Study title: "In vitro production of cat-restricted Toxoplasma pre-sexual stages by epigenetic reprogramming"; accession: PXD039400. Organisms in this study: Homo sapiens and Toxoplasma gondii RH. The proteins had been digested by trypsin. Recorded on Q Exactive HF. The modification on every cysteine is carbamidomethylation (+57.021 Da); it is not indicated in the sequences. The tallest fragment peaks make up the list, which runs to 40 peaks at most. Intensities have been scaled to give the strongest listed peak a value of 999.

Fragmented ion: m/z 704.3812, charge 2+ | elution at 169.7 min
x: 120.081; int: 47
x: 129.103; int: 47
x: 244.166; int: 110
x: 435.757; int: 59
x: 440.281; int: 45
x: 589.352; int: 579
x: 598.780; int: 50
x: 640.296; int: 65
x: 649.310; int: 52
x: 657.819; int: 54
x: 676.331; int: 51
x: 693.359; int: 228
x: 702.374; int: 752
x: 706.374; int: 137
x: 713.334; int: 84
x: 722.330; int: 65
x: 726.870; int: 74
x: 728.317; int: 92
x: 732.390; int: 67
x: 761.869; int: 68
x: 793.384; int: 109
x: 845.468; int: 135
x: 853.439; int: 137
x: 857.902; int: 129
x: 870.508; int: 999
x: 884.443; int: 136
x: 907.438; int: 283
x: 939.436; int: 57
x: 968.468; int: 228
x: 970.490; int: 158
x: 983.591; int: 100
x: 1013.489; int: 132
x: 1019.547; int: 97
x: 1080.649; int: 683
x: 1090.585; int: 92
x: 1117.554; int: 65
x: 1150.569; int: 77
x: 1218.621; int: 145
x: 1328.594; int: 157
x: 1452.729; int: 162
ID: DDPPLPEIVLSGR
Match confidence: fairly high, 90%
Modified residues: none; Molecular formula: C62H102N16O21; Theoretical neutral mass: 1406.7405 Da; Explained intensity: 36%; Bonds covered: 4 of 12; Measured neutral mass: 1406.748 Da; Residues the ladder does not order: P6-R13
Assignments:
x: 120.081; int: 47; assignment: ?
x: 129.103; int: 47; assignment: ?
x: 244.166; int: 110; assignment: ?
x: 435.757; int: 59; assignment: y_8^2+
x: 440.281; int: 45; assignment: ?
x: 589.352; int: 579; assignment: y_11^2+
x: 598.780; int: 50; assignment: ?
x: 640.296; int: 65; assignment: ?
x: 649.310; int: 52; assignment: ?
x: 657.819; int: 54; assignment: ?
x: 676.331; int: 51; assignment: ?
x: 693.359; int: 228; assignment: ?
x: 702.374; int: 752; assignment: ?
x: 706.374; int: 137; assignment: ?
x: 713.334; int: 84; assignment: ?
x: 722.330; int: 65; assignment: ?
x: 726.870; int: 74; assignment: ?
x: 728.317; int: 92; assignment: ?
x: 732.390; int: 67; assignment: ?
x: 761.869; int: 68; assignment: ?
x: 793.384; int: 109; assignment: ?
x: 845.468; int: 135; assignment: ?
x: 853.439; int: 137; assignment: ?
x: 857.902; int: 129; assignment: ?
x: 870.508; int: 999; assignment: y_8
x: 884.443; int: 136; assignment: ?
x: 907.438; int: 283; assignment: ?
x: 939.436; int: 57; assignment: ?
x: 968.468; int: 228; assignment: ?
x: 970.490; int: 158; assignment: ?
x: 983.591; int: 100; assignment: y_9
x: 1013.489; int: 132; assignment: ?
x: 1019.547; int: 97; assignment: ?
x: 1080.649; int: 683; assignment: y_10
x: 1090.585; int: 92; assignment: ?
x: 1117.554; int: 65; assignment: ?
x: 1150.569; int: 77; assignment: ?
x: 1218.621; int: 145; assignment: ?
x: 1328.594; int: 157; assignment: ?
x: 1452.729; int: 162; assignment: ?